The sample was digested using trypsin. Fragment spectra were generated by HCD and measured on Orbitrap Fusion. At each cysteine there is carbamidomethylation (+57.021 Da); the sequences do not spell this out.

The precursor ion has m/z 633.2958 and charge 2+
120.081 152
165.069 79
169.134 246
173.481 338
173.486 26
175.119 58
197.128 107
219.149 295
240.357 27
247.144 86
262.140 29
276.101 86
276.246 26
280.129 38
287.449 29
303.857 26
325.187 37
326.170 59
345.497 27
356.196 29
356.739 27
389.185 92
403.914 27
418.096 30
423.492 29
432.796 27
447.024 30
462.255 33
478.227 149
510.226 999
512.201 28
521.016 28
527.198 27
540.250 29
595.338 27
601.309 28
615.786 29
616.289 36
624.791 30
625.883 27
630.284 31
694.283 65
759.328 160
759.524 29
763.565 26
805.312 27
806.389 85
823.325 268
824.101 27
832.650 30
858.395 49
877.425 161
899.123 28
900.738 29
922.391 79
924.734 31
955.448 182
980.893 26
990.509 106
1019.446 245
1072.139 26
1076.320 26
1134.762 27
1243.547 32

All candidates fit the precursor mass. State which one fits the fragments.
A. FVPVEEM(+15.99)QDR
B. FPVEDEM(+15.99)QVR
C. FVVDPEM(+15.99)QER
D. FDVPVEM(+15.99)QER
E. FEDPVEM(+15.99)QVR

(A)

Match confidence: near certain, 99%
Annotation: imm(F) 120.081, internal-VP-CO 169.134, y1 175.119, internal-VP 197.128, a2 219.149, b2 247.144, internal-M(+15.99)Q 276.101, internal-PVE 326.170, y8-CH4SO^2+ 478.227, y8^2+ 510.226, y5-CH4SO 630.284, y5 694.283, y6-CH4SO 759.328, y6-H2O 805.312, y6 823.325, y7-CH4SO 858.395, y7 922.391, y8-CH4SO 955.448, y8 1019.446